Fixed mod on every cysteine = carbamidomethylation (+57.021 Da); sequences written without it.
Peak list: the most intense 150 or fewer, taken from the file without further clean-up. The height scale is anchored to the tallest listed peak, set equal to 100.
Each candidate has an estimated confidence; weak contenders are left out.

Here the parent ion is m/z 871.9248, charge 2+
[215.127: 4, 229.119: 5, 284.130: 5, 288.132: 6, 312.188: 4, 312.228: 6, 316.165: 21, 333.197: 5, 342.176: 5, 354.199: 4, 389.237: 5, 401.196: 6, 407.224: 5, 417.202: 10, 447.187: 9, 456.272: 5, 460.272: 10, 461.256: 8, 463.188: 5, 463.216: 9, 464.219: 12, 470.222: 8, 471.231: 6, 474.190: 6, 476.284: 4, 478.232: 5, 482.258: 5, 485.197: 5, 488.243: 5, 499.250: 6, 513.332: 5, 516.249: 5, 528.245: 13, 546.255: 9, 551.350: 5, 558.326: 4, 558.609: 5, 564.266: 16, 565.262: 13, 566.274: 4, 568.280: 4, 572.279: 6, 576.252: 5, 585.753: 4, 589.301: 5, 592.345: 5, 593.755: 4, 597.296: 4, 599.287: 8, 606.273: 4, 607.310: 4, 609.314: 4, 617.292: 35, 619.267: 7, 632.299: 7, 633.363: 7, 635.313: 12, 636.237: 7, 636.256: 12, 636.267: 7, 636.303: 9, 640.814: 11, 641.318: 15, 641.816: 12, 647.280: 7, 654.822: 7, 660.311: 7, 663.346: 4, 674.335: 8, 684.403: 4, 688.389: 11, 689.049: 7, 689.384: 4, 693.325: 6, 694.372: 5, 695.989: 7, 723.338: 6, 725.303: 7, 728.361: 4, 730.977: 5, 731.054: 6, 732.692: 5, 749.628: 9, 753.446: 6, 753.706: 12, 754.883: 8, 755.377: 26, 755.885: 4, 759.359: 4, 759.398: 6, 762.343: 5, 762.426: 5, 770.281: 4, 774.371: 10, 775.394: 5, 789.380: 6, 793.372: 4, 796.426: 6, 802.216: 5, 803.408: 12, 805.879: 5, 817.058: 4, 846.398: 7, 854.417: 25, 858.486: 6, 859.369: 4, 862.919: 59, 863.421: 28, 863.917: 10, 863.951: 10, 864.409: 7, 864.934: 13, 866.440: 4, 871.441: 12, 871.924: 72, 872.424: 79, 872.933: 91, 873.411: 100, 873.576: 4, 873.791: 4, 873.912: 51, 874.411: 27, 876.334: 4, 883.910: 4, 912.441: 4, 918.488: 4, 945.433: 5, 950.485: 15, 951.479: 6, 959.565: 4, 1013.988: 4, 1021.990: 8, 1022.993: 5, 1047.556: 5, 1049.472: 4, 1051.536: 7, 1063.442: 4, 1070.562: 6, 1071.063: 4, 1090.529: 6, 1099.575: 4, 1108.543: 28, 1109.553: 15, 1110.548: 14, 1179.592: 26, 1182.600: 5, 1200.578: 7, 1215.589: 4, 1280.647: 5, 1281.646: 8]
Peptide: FSVETAGTFDLDAELK
Match probability: 99%
Mods: none
Mass error: -3.4 ppm
Bonds covered: 10 of 15
Order not shown by the fragments: F1-S2, V3-E4, L11-D12, E14-K16
Fragment matches: 316.165 b3-H2O; 389.237 y3; 417.202 int SVET; 460.272 y4; 463.216 b4; 546.255 b5-H2O; 564.266 b5; 607.310 a6; 617.292 b6-H2O; 632.299 y12-NH3^2+; 635.313 b6; 640.814 y12^2+; 641.318 y12^2+ 13C; 641.816 y12^2+ 13C2; 688.389 y6; 754.883 y14^2+; 789.380 y15-H2O^2+; 793.372 b8; 803.408 y7; 862.919 prec-H2O^2+; 863.421 prec-H2O^2+ 13C; 863.917 prec-H2O^2+ 13C2; 871.924 prec^2+; 872.424 prec^2+ 13C; 872.933 prec^2+ 13C2; 950.485 y8; 1051.536 y9; 1090.529 y10-H2O; 1108.543 y10; 1109.553 y10 13C; 1110.548 y10 13C2; 1179.592 y11; 1280.647 y12; 1281.646 y12 13C

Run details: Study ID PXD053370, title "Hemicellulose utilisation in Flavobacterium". The sample was taken from Flavobacterium sp. F52. Experimental condition: strain: DSM2064 (UW101); material: whole cells; medium: minimal A medium with xyloglucan. Digestion of the proteins employed trypsin. Note that the instrument was Orbitrap Fusion.